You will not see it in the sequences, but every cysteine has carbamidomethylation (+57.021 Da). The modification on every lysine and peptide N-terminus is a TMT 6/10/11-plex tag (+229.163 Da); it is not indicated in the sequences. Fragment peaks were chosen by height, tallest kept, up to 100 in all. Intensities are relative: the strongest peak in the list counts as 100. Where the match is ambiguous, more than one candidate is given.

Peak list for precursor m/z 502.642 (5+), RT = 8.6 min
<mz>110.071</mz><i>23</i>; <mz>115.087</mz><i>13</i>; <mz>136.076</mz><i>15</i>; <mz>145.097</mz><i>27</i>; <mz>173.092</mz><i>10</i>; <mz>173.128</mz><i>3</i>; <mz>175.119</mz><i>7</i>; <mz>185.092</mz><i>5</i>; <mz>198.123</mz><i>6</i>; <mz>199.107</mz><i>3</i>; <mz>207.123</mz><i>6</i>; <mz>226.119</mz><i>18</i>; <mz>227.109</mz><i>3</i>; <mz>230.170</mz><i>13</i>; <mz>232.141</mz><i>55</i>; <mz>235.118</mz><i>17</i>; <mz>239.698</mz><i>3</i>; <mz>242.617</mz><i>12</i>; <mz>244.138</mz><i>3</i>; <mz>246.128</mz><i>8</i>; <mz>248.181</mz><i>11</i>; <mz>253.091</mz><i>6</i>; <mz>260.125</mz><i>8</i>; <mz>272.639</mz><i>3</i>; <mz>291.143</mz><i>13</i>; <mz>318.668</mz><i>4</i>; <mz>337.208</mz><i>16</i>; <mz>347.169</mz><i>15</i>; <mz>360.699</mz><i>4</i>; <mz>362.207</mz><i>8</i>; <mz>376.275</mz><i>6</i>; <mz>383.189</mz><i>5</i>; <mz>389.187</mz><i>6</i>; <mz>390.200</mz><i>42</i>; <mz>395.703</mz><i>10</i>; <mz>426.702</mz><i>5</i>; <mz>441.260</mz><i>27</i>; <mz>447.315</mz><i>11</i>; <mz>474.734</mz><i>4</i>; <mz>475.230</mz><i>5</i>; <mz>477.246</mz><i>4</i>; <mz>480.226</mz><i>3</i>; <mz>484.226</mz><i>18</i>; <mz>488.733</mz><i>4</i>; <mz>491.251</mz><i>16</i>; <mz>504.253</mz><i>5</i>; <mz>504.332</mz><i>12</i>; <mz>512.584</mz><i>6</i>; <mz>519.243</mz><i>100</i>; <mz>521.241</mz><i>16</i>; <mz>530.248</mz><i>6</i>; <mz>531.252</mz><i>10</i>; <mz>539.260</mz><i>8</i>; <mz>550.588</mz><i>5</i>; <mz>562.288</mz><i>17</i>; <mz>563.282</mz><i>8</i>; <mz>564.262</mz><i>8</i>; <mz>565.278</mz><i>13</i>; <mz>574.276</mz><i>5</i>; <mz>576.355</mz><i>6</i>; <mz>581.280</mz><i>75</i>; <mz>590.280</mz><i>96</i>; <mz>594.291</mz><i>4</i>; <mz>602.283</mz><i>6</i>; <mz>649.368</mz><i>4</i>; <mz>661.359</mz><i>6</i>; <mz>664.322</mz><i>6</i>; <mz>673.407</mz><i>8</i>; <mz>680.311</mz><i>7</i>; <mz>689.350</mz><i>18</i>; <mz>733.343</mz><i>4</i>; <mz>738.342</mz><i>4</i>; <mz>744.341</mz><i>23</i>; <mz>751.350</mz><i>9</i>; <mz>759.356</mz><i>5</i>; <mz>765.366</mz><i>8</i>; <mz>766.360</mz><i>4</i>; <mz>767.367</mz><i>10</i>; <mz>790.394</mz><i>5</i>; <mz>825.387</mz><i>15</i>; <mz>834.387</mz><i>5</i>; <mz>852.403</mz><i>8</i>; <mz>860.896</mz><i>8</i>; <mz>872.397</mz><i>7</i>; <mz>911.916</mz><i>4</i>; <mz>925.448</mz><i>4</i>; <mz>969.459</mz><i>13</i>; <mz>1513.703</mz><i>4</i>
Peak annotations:
- 175.119: y1 +R
- 232.141: y2 +G
- 347.169: y3 +D
- 484.226: y4 +H
- 242.617: y4++
- 581.280: y5 +P
- 291.143: y5++
- 744.341: y6 +Y
- 872.397: y7 +Q
- 969.459: y8 +P
- 767.367: y13++
- 664.322: y18+++
- 390.200: b1 +C
- 519.243: b2 +E
- 590.280: b3 +A
- 689.350: b4 +V
- 790.394: b5 +T
- 362.207: a1
- 491.251: a2
- 562.288: a3
- 661.359: a4
- 145.097: internal-TA-CO
- 173.092: internal-TA
- 185.092: internal-SP
- 198.123: internal-PQ-CO
- 207.123: internal-PH-CO
- 226.119: internal-PQ
- 235.118: internal-PH
- 244.138: internal-SR
- 253.091: internal-HD
- 110.071: imm(H)
- 136.076: imm(Y)
- 230.170: tag ion
Match: CEAVTADSRPHSPQYPHDGR - firm
Modified residues: only the fixed ones | Formula: C102[13C]4H162N33[15N]O35S | Theoretical neutral mass: 2508.1767 Da | Protein's organism: Homo sapiens | Stretches of unproven order: A6-D7, S8-S12

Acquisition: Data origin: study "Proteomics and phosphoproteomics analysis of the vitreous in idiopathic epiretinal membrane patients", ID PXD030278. organism=Homo sapiens. Sample details: material: vitreous humor. Cleaved with trypsin. Instrument used: Orbitrap Exploris 480. Fragmentation used: HCD.